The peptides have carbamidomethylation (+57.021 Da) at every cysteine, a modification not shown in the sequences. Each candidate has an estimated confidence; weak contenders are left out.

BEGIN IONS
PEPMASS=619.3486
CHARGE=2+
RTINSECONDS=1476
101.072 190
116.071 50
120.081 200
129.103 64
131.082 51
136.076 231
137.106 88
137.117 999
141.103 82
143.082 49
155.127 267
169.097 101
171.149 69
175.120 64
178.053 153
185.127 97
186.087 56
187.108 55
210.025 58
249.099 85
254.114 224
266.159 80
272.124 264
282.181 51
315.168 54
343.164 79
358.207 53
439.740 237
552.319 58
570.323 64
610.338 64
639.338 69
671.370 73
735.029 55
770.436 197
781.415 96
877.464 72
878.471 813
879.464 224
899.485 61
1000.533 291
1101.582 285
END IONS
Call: K(+8.01)TTEVTGTGLGR(+10.01) [secure, 99%]
Modified residues: a heavy SILAC label on K1 and a heavy SILAC label on R12; Elemental formula: C38[13C]12H90N10[15N]6O19; Monoisotopic mass: 1236.6793 Da; Precursor error: +2.7 ppm; Intensity explained: 18%; Backbone bonds with an ion: 7 of 11; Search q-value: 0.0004; Protein: Protein ELYS (AHCTF1, Q8WYP5); Neutral mass: 1236.683 Da; Residues the ladder does not order: G7-G11
Fragment ions: 1000.533 [y10]; 1101.582 [y11]; 770.436 [y8]; 185.127 [y1]; 671.370 [y7]; 610.338 [precursor-18(2+)]; 570.323 [y6]; 899.485 [y9]; 552.319 [y6-18]

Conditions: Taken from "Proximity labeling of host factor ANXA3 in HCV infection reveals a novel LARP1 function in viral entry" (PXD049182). Experimental condition: organism: Homo sapiens; hepatitis C virus; strain: Huh7.5; material: cell lysate streptavidin pull-down; extract: biotinylated proteins, streptavidin enrichment, in-gel trypsin digest. Cleavage enzyme: trypsin. Data were collected with HCD fragmentation on Q Exactive.